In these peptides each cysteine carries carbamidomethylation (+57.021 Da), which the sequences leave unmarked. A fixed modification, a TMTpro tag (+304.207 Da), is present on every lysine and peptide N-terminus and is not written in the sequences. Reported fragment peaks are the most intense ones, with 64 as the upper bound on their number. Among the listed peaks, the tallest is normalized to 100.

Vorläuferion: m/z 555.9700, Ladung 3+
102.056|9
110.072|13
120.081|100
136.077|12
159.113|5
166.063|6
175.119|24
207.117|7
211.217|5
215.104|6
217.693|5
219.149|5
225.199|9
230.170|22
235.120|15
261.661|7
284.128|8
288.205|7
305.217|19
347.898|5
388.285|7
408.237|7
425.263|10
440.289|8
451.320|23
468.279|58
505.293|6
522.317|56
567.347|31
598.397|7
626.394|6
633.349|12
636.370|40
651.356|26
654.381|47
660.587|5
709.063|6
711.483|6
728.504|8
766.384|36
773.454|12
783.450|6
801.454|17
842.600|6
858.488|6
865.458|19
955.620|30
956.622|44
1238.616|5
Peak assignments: 102.056 (immonium E), 110.072 (immonium H), 120.081 (immonium F), 136.077 (immonium Y), 175.119 (y1), 215.104 (int. VD), 235.120 (int. PH), 261.661 (y4^2), 288.205 (y2), 305.217 (intact tag), 408.237 (y3-17), 425.263 (y3), 440.289 (a1), 468.279 (b1), 505.293 (y4-17), 522.317 (y4), 567.347 (b2), 633.349 (y5-18), 636.370 (b3-18), 651.356 (y5), 654.381 (b3), 766.384 (y6), 773.454 (a4), 801.454 (b4), 865.458 (y7)
Candidate peptides: {"YVSFVDEPHIR": 0.99}
Theoretical neutral mass: 1664.8847 Da; Intensity explained: 71%; Bonds covered: 10 of 10; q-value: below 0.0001; From protein: P2X purinoceptor 7 (P2rx7, Q9Z1M0); Position in protein: 400-410; Protein's organism: Mus musculus; Order not shown by the fragments: none

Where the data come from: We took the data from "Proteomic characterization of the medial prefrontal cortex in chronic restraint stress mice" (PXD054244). Organism of origin: Mus musculus. Recorded for this sample: material: medial prefrontal cortex. Protein digestion was performed with trypsin. Measured on Orbitrap Fusion Lumos.